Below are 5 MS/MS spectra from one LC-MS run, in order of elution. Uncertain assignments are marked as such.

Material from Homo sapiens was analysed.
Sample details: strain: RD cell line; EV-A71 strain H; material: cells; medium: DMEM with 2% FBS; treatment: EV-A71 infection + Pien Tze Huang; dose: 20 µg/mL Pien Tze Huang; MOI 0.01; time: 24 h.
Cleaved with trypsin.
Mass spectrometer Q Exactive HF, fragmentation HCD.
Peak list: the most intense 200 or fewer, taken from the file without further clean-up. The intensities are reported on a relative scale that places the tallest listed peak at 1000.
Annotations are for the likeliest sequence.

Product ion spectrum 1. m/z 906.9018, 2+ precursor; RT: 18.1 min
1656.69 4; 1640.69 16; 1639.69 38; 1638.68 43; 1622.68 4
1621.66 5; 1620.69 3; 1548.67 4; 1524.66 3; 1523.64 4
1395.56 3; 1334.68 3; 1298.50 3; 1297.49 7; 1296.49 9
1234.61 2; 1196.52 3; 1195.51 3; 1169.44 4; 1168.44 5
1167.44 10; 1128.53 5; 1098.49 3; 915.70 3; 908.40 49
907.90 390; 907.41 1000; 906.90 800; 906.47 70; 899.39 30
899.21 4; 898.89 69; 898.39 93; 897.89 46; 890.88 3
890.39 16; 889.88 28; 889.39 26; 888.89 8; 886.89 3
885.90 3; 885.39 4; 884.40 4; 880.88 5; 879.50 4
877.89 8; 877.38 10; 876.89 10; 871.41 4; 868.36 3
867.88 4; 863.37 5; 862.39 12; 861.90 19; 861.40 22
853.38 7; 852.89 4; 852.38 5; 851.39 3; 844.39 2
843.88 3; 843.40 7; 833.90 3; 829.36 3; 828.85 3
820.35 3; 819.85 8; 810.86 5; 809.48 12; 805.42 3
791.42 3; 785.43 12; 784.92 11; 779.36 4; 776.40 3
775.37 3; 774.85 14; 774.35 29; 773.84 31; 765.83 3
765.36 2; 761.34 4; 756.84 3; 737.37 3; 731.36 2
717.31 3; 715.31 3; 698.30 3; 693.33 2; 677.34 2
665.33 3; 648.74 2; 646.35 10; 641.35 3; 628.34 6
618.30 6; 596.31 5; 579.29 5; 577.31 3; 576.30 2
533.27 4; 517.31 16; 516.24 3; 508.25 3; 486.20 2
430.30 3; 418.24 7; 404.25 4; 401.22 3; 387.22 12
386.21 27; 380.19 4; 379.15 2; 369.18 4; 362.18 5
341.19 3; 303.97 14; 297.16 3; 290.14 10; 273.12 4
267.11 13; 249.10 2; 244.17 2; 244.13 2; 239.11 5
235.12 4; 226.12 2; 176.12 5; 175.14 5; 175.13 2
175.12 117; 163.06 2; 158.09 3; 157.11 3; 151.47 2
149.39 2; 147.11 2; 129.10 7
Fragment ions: none
Plausible peptides: unidentified

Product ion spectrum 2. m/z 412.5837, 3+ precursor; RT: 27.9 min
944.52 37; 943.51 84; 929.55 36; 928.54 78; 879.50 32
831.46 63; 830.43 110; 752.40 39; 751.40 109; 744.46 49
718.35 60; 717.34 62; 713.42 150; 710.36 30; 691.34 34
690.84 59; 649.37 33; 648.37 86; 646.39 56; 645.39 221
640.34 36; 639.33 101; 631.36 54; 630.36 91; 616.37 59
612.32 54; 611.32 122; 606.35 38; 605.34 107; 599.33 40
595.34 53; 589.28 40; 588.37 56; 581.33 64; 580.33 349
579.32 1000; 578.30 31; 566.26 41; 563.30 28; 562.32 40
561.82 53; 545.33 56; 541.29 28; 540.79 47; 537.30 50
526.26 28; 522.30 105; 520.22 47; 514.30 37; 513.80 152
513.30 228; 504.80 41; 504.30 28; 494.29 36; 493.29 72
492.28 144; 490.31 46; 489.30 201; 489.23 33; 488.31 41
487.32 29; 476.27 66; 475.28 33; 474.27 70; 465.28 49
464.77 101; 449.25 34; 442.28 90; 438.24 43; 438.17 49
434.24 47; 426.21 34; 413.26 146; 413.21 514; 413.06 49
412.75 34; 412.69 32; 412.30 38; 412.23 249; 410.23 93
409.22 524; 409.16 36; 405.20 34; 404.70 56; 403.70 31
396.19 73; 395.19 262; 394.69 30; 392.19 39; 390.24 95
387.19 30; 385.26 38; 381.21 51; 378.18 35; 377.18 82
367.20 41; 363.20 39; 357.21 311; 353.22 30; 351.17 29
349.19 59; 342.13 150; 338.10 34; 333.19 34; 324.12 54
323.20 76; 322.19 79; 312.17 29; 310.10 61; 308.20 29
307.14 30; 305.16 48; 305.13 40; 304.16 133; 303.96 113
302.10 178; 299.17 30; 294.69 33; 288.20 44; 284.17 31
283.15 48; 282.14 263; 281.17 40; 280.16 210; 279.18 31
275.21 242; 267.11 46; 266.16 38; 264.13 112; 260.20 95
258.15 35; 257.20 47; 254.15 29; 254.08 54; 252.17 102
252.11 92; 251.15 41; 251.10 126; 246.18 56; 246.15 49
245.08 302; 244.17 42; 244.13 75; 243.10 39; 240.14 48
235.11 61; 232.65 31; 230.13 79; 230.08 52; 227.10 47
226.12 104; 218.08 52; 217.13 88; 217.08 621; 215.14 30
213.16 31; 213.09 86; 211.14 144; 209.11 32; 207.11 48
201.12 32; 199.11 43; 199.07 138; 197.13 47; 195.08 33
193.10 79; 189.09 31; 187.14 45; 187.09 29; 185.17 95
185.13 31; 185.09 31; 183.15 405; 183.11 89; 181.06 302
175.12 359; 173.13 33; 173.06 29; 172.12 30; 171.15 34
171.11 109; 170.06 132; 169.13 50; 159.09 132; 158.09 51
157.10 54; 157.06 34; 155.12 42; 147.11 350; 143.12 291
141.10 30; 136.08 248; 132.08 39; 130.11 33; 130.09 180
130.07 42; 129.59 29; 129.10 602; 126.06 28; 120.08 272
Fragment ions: y1 +K at 147.11; y2 +K at 275.21; y3 +D at 390.24; y4 +V at 489.30; y5 +V at 588.37; y5 2+ at 294.69; y6 +G at 645.39; y6 2+ at 323.20; y7 +V at 744.46; y9 +PS at 928.54; y9 2+ at 464.77; y10 2+ +P at 513.30; b2 +PL at 211.14; b3 +P at 308.20; b5 +PS at 492.28; b7 +VG at 648.37; y1-H2O at 129.10; y1-NH3 at 130.09; y2-H2O at 257.20; y2-NH3 2+ at 129.59; y10-H2O 2+ at 504.30; b5-H2O at 474.27; b7-H2O at 630.36; b10-H2O at 943.51; a2 at 183.15; int. SVG-H2O at 226.12; int. SVG at 244.13; int. PPS-H2O at 264.13; int. PPS at 282.14; int. PPSV at 381.21; int. PPSVG at 438.24; int. PPSVGV at 537.30; int. PPS isotope at 283.15; y9 2+ isotope at 465.28; b5-H2O isotope at 475.28; y4 isotope at 490.31; b5 isotope at 493.29; b5 2nd isotope at 494.29; y10 2+ isotope at 513.80; y6 isotope at 646.39; b7 isotope at 649.37; y9 isotope at 929.55; b10-H2O isotope at 944.52
Plausible peptides:
1. PLPPSVGVVDKK [near certain]
PTMs: none
From protein: SERPINE1 mRNA-binding protein 1 (SERBP1, Q8NC51)
Position in protein: 81-92

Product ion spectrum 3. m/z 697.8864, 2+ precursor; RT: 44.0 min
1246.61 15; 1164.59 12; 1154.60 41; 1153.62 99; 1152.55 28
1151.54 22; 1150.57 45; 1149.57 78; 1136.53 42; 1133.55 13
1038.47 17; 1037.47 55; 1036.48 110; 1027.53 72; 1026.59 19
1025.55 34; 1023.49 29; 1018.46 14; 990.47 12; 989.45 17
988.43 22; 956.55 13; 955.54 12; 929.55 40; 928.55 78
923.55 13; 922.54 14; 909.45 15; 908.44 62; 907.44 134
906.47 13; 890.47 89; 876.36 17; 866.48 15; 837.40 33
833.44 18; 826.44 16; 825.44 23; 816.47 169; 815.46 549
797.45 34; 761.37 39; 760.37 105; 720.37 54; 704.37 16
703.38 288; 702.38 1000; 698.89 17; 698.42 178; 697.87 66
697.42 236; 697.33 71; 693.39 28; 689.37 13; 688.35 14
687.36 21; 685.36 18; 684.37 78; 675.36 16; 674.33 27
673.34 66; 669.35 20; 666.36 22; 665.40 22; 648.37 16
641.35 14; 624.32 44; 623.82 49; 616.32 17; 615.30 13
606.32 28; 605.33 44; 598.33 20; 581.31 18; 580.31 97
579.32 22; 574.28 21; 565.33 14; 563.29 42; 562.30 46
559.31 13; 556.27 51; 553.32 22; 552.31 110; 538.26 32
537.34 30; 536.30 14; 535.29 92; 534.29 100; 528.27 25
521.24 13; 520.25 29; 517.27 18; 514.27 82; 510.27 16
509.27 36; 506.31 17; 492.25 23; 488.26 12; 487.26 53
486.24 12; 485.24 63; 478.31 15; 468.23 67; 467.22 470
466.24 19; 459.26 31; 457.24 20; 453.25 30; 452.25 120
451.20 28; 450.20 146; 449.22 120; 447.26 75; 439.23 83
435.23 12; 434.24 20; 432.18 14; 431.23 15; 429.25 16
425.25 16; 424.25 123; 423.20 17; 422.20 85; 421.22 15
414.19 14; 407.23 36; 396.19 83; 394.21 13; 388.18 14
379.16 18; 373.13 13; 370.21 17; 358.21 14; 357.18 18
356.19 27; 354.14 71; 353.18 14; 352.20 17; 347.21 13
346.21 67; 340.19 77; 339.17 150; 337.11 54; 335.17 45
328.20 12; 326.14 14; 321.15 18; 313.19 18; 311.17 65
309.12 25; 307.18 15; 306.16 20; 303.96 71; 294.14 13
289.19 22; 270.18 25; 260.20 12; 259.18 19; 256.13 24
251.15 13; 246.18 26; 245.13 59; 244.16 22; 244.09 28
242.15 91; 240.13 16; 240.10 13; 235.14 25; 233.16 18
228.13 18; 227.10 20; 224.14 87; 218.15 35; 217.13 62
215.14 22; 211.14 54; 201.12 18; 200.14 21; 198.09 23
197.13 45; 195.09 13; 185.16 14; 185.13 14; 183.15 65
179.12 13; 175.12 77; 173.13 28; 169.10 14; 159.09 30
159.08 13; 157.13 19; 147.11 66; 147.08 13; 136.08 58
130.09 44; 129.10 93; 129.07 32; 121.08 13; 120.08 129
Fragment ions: y1 +K at 147.11; y2 +A at 218.15; y3 +A at 289.19; y4 +G at 346.21; y5 +T at 447.26; y6 +S at 534.29; y7 +A at 605.33; y8 +P at 702.38; y9 +I at 815.46; y10 +I at 928.55; y12 +Q[-17.0265]N at 1153.62; b2 +GA at 129.07; b3 +L at 242.15; b4 +Q[-17.0265] at 353.18; b5 +N at 467.22; b6 +I at 580.31; b7 +I at 693.39; y1-H2O at 129.10; y1-NH3 at 130.09; y2-H2O at 200.14; y2-NH3 at 201.12; y4-H2O at 328.20; y8-H2O at 684.37; y8-NH3 at 685.36; y9-H2O at 797.45; y11-NH3 at 1025.55; b3-H2O at 224.14; b4-H2O at 335.17; b5-H2O at 449.22; b5-NH3 at 450.20; b6-H2O at 562.30; b6-NH3 at 563.29; a5 at 439.23; a6 at 552.31; a7 at 665.40; prec-NH3 2+ at 689.37; int. AL-CO at 157.13; int. AS at 159.08; int. PA at 169.10; int. IP-CO at 183.15; int. AL at 185.13; int. IP at 211.14; int. NI at 228.13; int. PAS at 256.13; int. LQ[-17.0265]N at 339.17; int. PAST at 357.18; int. LQ[-17.0265]NI at 452.25; int. PASTGA at 485.24; y4 isotope at 347.21; b5-NH3 isotope at 451.20; int. LQ[-17.0265]NI isotope at 453.25; b5 isotope at 468.23; int. PASTGA isotope at 486.24; a6 isotope at 553.32; b6 isotope at 581.31; y8 isotope at 703.38; y9 isotope at 816.47; y10 isotope at 929.55
Plausible peptides:
1. GALQ[-17.0265]NIIPASTGAAK [toss-up]
2. GALQN[-17.0265]IIPASTGAAK [long shot]
These differ only in where the modification sits.

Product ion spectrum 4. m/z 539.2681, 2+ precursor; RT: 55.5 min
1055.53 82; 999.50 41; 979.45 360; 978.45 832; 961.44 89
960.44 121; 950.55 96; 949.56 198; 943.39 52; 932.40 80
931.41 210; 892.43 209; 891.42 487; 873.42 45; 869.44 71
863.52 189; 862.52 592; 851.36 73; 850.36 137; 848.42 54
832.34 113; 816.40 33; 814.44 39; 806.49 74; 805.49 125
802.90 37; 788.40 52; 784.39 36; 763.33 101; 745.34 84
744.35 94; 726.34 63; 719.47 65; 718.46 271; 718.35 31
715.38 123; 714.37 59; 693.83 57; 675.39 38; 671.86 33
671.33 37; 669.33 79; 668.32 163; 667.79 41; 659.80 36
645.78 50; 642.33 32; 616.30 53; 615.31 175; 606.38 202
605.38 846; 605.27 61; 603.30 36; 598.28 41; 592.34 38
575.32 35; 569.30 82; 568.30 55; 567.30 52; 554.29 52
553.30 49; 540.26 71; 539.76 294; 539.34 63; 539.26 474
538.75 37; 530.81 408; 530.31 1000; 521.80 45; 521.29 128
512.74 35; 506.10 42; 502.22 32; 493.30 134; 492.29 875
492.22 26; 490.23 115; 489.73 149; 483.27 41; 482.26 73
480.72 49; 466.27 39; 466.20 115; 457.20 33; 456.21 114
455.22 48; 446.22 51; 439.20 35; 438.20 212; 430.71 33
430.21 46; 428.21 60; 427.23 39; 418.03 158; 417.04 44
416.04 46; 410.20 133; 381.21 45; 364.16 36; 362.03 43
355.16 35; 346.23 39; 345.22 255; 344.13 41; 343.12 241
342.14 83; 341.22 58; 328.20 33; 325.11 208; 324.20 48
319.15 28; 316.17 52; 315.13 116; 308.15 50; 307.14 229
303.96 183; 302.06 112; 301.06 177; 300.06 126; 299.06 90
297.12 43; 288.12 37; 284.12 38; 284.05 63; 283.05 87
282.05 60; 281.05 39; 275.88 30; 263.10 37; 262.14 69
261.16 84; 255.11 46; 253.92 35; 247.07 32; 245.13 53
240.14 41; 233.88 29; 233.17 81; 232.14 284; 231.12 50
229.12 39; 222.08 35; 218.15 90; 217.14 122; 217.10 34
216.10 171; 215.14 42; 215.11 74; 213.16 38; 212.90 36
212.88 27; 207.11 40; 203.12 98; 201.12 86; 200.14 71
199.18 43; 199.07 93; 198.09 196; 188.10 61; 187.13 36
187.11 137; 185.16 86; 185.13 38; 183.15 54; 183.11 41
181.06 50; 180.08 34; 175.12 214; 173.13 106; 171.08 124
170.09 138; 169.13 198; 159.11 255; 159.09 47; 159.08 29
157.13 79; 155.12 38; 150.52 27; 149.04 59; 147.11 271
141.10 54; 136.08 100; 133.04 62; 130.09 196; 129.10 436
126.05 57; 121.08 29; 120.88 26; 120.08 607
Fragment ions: none
Plausible peptides: none found

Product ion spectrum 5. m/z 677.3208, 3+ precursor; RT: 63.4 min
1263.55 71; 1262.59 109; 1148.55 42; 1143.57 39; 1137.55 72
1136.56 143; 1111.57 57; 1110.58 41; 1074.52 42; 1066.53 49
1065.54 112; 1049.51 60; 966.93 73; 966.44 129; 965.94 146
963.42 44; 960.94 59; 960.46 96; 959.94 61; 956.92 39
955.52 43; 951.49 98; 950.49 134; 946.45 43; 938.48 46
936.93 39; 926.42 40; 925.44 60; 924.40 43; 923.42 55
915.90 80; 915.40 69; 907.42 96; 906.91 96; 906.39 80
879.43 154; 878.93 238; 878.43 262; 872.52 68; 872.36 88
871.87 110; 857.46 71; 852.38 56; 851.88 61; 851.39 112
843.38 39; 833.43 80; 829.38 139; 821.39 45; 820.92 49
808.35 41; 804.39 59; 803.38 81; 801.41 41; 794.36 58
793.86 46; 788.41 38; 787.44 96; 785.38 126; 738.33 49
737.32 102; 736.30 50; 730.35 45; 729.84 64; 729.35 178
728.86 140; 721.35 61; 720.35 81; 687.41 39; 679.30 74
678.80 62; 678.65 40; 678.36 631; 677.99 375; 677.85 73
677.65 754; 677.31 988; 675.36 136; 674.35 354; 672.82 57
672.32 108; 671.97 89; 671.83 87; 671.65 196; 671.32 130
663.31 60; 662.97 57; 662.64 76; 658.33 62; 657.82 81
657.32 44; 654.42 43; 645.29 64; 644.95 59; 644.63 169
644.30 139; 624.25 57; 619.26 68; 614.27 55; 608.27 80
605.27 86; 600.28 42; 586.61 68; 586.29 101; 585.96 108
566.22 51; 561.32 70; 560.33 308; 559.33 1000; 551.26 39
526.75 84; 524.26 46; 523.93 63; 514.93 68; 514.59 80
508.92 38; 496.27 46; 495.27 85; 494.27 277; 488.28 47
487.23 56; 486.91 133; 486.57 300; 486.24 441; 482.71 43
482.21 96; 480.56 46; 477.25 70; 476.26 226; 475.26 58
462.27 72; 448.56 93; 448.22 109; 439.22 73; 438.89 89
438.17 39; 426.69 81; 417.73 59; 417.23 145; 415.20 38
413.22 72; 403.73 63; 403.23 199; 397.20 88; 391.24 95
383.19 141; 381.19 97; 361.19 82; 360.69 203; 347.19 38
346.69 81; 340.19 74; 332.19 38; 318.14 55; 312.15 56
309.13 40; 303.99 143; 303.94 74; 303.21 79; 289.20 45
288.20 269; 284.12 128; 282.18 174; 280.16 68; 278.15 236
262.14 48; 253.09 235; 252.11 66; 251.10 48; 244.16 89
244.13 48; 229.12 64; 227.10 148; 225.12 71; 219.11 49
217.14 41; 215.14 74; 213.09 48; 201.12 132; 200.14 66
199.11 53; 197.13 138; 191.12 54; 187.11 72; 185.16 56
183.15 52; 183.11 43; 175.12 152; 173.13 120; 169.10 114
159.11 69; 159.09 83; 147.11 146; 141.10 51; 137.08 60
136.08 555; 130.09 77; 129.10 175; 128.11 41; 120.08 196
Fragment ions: y1 +R at 175.12; y2 +I at 288.20; y4 +AE at 488.28; y5 +A at 559.33; y5 2+ at 280.16; y6 +D at 674.35; y7 +E at 803.38; y9 +VF at 1049.51; y12 2+ +LKE[+37.9469] at 729.35; y13 2+ +E at 793.86; y14 2+ +D at 851.39; y15 2+ +Q at 915.40; y16 2+ +T at 965.94; y16 3+ at 644.30; b2 +VT at 201.12; b10 2+ at 614.27; b15 2+ at 871.87; y6-NH3 at 657.32; y7-H2O at 785.38; y12-H2O 2+ at 720.35; y15-NH3 2+ at 906.91; y16-H2O 2+ at 956.92; b2-H2O at 183.11; b3-NH3 at 312.15; b8-H2O at 963.42; b8-H2O 2+ at 482.21; b10-H2O 2+ at 605.27; a2 at 173.13; prec-H2O 3+ at 671.32; prec-NH3 3+ at 671.65; prec 3+ at 677.31; Imm-F at 120.08; y2 isotope at 289.20; b8-H2O 2+ isotope at 482.71; y5 isotope at 560.33; y16 3+ isotope at 644.63; y6 isotope at 675.36; prec 3+ isotope at 677.65; prec 3+ 2nd isotope at 677.99; y13 2+ isotope at 794.36; y7 isotope at 804.39; y15-NH3 2+ isotope at 907.42; y15 2+ isotope at 915.90; y16 2+ isotope at 966.44
Plausible peptides:
1. VTQDELKEVFEDAAEIR, carrying a calcium ion in place of two protons (+37.947 Da) at an undetermined site [very likely]
From protein: Nucleolin (NCL, P19338)
Position in protein: 404-420